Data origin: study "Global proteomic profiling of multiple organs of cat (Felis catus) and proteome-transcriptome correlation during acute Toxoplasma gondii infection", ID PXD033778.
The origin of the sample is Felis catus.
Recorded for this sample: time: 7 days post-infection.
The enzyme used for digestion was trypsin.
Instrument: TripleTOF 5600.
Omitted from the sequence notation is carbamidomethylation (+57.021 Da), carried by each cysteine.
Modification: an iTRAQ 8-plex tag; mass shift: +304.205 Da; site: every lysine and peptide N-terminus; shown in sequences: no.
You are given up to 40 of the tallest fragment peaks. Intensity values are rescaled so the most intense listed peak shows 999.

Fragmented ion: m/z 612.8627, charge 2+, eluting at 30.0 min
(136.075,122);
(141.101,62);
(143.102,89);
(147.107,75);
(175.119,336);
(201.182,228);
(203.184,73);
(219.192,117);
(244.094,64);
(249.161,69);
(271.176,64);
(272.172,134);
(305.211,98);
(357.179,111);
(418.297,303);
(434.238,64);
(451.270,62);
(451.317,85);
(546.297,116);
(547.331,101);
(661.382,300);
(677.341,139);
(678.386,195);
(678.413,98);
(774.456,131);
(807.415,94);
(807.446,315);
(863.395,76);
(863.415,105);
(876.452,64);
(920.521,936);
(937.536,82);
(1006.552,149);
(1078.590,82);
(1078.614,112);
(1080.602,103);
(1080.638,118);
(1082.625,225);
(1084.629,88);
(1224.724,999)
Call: IENIYIR
Confidence: 99%
Competing matches: -
PTMs: only the fixed ones
Elemental formula: C49[13C]7H93N14[15N]O15
Theoretical neutral mass: 1223.7181 Da
Precursor error: -5.9 ppm
Share of listed intensity explained: 63%
Bonds covered: 6 of 6
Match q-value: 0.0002
Order not fixed by the main ion series: none
Ion assignments: 136.075 -> imm. Y; 175.119 -> y1; 244.094 -> internal-EN; 271.176 -> y2-NH3; 305.211 -> intact tag; 357.179 -> internal-ENI; 418.297 -> b1; 434.238 -> y3-NH3; 451.270 -> y3; 547.331 -> b2; 661.382 -> b3; 678.386 -> y5; 774.456 -> b4; 807.446 -> y6; 920.521 -> b5-NH3; 937.536 -> b5; 1224.724 -> p